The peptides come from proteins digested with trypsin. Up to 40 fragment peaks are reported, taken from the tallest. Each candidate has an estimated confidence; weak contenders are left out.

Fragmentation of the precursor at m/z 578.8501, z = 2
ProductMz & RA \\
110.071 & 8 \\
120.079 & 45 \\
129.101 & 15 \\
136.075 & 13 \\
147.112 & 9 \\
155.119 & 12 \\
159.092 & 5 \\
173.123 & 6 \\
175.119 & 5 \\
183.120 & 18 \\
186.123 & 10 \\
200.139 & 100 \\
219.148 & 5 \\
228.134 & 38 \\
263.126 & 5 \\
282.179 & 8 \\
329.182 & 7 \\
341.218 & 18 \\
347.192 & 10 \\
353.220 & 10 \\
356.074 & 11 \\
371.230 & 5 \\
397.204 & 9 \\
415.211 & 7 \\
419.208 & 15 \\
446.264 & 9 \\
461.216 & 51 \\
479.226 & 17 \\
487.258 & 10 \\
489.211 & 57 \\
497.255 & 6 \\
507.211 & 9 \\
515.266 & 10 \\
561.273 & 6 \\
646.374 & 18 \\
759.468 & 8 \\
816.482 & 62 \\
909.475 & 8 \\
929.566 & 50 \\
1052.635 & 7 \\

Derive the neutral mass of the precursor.
1155.686 Da. Working: subtract the proton mass 1.00728 from the m/z, then multiply by 2.

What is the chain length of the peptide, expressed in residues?
It contains 11 residues.

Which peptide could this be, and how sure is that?
* NLLGLSLVEAK	confident

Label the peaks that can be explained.
y1-H2O at 129.101, y1 at 147.112, a2 at 200.139, b2 at 228.134, y3-H2O at 329.182, b3 at 341.218, y3 at 347.192, y7-H2O²⁺ at 371.230, y4 at 446.264, y6 at 646.374, y7 at 759.468, y8 at 816.482, y9 at 929.566

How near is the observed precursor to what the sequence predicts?
The error is -0.6 ppm, given a calculated m/z of 578.8504.

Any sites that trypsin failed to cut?
Missed sites: 0.

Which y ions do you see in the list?
y1, y3, y4, y6, y7, y8 and y9.